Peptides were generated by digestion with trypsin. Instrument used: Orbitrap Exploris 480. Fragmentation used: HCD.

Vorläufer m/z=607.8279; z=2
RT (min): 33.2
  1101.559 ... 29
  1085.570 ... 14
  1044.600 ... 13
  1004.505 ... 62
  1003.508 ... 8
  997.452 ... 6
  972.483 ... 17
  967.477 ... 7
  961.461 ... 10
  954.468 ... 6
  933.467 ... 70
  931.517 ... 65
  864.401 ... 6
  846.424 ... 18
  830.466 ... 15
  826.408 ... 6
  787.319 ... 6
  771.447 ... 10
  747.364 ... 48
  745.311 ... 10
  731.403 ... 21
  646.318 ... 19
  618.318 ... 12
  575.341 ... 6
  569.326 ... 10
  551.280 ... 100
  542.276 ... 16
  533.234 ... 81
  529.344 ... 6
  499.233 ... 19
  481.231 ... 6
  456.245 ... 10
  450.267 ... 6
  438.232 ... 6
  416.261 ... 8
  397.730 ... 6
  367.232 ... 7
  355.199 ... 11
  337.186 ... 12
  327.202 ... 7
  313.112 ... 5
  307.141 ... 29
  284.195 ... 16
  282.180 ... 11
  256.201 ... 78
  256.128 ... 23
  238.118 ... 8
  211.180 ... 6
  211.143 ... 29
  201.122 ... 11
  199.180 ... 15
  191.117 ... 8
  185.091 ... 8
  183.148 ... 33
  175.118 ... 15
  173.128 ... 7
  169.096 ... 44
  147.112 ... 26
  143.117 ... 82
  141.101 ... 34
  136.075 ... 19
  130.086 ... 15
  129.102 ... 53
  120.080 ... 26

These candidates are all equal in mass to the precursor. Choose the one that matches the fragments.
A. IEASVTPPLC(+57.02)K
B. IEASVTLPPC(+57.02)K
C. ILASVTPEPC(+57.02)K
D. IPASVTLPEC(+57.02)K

D, that is, IPASVTLPEC(+57.02)K. The matched b and y ions number 4 for A, 4 for B, 5 for C and 13 for D.

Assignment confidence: confident
Explained peaks:
551.280: y(10)²⁺
533.234: y(4)
933.467: y(8)
1004.505: y(9)
129.102: y(1)-H2O
747.364: y(6)
169.096: PA internal
141.101: PA-CO internal
183.148: a(2)
211.143: b(2)
307.141: y(2)
1101.559: y(10)
147.112: y(1)
256.128: PAS internal
646.318: y(5)
846.424: y(7)
542.276: y(10)-H2O²⁺
130.086: y(1)-NH3
282.180: b(3)
201.122: VT internal
569.326: b(6)
456.245: PASVT internal
238.118: PAS-H2O internal
173.128: VT-CO internal
450.267: b(5)-H2O